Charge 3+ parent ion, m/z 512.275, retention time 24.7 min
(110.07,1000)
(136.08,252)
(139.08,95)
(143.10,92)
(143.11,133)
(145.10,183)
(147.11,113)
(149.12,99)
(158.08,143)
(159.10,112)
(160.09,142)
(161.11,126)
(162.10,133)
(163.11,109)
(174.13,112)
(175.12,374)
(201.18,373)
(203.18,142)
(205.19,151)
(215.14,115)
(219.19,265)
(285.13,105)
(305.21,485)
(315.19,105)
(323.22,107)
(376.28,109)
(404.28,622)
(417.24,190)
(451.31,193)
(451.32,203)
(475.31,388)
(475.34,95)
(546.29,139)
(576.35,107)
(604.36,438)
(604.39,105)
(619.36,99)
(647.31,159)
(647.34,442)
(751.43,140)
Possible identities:
- [iTRAQ8plex]-VAEFHTELER | 99%
Modified residues: an iTRAQ 8-plex tag on the N-terminus
Formula: C61[13C]7H107N18[15N]O21
Theoretical neutral mass: 1533.8094 Da
Bond coverage: 8 of 9
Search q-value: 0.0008
Source protein: 26S proteasome non-ATPase regulatory subunit 8 (PSMD8, A0ABI8AHL7)
Protein positions: 206-215
Species: Felis catus
Fragment matches:
y1	175.12
y3	417.24
y4	546.29
y5	647.34
b1	404.28
b2	475.31
b3	604.36
b4	751.43
a1	376.28
internal-FH	285.13
Imm-H	110.07
intact tag	305.21

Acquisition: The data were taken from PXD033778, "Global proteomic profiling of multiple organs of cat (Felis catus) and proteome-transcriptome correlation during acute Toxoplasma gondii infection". Sample: Felis catus. Digest: trypsin. Measured on TripleTOF 5600.